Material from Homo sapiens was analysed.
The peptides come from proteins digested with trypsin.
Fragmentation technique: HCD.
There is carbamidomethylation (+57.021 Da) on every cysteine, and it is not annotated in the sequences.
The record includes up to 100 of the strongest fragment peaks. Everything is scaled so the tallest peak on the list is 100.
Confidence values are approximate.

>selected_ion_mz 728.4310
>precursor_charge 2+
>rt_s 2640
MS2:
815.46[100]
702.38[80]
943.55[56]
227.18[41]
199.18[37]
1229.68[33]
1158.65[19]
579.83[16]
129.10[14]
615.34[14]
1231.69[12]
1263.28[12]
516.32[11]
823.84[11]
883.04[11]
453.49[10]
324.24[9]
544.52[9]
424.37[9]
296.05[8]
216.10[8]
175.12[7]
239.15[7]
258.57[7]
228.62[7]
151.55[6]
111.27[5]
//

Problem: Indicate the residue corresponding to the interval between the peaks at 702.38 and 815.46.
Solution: The distance between the peaks is 113.08, which fits the residue mass of leucine or isoleucine (L/I), 113.08.

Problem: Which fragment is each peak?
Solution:
175.12 → y1+ +R
516.32 → y4+ +VLE
702.38 → y6+ +GE
815.46 → y7+ +L
943.55 → y8+ +K
1158.65 → y10+ +SQ
579.83 → y10++
1229.68 → y11+ +A
615.34 → y11++
227.18 → b2+ +LL
199.18 → a2+
216.10 → int SQ

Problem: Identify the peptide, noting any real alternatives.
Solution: LLASQKLGEVLER - firm, 99%